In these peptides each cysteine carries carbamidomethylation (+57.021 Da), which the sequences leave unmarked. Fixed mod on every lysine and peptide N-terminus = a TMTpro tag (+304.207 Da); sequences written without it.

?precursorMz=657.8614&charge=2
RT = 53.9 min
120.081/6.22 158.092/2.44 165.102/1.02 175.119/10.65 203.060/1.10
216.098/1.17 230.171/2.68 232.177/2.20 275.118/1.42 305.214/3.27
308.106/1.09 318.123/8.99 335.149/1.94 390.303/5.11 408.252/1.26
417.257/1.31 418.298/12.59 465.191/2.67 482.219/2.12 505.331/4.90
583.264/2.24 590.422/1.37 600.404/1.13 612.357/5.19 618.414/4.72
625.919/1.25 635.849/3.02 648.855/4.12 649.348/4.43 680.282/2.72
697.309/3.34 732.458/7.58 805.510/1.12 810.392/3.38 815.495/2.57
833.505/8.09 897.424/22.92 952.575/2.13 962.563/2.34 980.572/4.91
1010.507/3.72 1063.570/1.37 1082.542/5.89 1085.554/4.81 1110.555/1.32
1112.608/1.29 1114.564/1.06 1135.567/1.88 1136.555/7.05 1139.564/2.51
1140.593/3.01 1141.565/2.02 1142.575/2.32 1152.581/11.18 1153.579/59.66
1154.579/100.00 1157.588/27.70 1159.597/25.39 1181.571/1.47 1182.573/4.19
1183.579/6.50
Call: ISINTFCR (prob. 99%)
Calculated monoisotopic mass: 1313.7086 Da; Intensity explained: 32%; Cleavages seen: 7 of 7; Source protein: Guanylate cyclase soluble subunit alpha-2 (Gucy1a2, F8VQK3); Residues: 316-323; Stretches of unproven order: none
Assigned peaks: 120.081 -> Imm-F; 158.092 -> y1-NH3; 175.119 -> y1; 305.214 -> cleaved tag; 318.123 -> y2-NH3; 335.149 -> y2; 390.303 -> a1; 418.298 -> b1; 465.191 -> y3-NH3; 482.219 -> y3; 505.331 -> b2; 583.264 -> y4; 590.422 -> a3; 600.404 -> b3-H2O; 618.414 -> b3; 648.855 -> p-H2O²⁺; 649.348 -> p-NH3²⁺; 680.282 -> y5-NH3; 697.309 -> y5; 732.458 -> b4; 805.510 -> a5; 810.392 -> y6; 815.495 -> b5-H2O; 833.505 -> b5; 897.424 -> y7; 952.575 -> a6; 962.563 -> b6-H2O; 980.572 -> b6

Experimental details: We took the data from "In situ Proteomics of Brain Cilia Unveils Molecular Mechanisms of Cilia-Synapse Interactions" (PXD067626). Sample: Mus musculus. Recorded for this sample: extract: streptavidin-enriched biotinylated proteins; fraction: fraction 11. Protein cleavage by trypsin. Fragmentation was carried out by HCD.